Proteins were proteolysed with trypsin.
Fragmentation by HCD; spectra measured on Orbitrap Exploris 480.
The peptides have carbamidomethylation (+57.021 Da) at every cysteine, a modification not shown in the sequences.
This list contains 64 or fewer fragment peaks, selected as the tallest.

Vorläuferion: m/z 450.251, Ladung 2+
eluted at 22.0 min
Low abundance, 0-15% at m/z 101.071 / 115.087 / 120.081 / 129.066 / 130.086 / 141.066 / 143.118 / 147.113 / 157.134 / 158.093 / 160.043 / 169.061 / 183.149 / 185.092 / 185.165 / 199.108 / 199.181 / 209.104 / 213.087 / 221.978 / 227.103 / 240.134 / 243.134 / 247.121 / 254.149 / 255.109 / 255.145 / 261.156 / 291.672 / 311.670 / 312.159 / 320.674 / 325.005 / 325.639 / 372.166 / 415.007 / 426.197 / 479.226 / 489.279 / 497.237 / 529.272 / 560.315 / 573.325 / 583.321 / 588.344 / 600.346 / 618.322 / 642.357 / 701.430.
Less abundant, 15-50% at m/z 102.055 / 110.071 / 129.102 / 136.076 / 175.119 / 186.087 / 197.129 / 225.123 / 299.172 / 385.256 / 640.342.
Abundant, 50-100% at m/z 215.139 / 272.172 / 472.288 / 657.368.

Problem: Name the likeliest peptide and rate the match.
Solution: ELGQSLPR (99%)

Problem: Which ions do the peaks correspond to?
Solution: 101.071: Imm-Q, 102.055: a1, 158.093: y1-NH3, 175.119: y1, 186.087: int. GQ, 215.139: a2, 225.123: b2-H2O, 243.134: b2, 255.145: y2-NH3, 272.172: y2, 291.672: y5-H2O++, 299.172: int. LGQ, 320.674: y6-NH3++, 385.256: y3, 472.288: y4, 497.237: b5-H2O, 583.321: y5-NH3, 600.346: y5, 640.342: y6-NH3, 657.368: y6